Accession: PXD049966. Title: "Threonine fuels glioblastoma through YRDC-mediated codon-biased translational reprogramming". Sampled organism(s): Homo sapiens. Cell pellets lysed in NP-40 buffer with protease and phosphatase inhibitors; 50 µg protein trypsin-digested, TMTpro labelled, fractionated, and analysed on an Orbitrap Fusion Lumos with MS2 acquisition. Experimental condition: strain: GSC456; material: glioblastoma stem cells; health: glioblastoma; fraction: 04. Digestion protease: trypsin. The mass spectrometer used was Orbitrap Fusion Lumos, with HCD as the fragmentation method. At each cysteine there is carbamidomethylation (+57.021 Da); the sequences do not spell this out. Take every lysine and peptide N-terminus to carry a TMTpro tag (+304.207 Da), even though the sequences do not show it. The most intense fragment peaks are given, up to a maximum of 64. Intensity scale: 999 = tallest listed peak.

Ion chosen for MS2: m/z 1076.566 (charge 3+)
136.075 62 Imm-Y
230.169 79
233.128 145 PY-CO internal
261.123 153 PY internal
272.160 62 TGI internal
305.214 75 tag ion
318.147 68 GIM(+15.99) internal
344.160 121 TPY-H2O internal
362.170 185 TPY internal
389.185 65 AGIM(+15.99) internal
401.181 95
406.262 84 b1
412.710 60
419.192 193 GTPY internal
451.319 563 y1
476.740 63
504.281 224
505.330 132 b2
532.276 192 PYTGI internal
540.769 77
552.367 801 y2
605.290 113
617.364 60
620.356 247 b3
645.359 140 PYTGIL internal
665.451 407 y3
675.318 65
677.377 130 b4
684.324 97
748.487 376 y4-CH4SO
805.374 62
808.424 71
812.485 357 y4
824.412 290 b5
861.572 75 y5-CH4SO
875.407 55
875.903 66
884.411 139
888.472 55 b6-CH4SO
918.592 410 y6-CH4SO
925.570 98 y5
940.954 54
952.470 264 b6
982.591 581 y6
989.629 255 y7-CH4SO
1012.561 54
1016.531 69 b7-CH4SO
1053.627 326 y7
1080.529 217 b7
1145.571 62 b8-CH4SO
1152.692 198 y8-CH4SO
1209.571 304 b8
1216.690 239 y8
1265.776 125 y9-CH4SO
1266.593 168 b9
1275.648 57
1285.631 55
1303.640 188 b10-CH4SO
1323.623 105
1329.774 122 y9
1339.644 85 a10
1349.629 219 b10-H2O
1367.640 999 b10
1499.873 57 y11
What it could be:
  TVDGM(+15.99)QQEGTPYTGILYAGIM(+15.99)LTK - 99%
Explained intensity: 86%
Protein: Trifunctional purine biosynthetic protein adenosine-3 (GART, P22102)
Protein positions: 258-281
Organism: Homo sapiens
Neutral mass: 3226.676 Da
Residues the ladder does not order: P11-T13, G14-I15